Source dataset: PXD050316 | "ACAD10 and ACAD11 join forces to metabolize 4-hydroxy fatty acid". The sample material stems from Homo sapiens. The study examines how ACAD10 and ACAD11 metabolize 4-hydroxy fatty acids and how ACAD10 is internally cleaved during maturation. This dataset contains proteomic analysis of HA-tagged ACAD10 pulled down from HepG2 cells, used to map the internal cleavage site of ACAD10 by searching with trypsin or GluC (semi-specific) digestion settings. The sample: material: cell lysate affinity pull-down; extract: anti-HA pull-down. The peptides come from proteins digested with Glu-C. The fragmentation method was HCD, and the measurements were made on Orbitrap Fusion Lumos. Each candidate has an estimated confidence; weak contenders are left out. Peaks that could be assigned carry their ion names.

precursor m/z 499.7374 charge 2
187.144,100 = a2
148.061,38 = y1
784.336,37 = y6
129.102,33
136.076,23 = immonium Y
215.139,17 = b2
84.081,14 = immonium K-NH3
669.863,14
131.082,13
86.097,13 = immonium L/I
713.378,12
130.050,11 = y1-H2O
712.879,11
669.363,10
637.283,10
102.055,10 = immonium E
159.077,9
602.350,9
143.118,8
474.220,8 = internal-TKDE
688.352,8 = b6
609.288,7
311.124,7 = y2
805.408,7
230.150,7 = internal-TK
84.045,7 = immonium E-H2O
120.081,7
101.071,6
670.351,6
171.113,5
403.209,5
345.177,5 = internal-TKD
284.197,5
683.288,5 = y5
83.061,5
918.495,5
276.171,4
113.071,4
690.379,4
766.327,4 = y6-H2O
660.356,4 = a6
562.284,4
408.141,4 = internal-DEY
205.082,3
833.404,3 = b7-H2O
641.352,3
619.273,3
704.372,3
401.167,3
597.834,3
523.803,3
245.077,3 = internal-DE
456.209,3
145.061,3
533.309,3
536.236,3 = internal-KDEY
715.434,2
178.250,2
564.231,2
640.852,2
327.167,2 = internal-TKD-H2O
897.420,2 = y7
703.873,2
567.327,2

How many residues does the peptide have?
Length: 8 residues.

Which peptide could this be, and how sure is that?
TLTKDEYE (99%)

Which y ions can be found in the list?
y1, y2, y5, y6 and y7.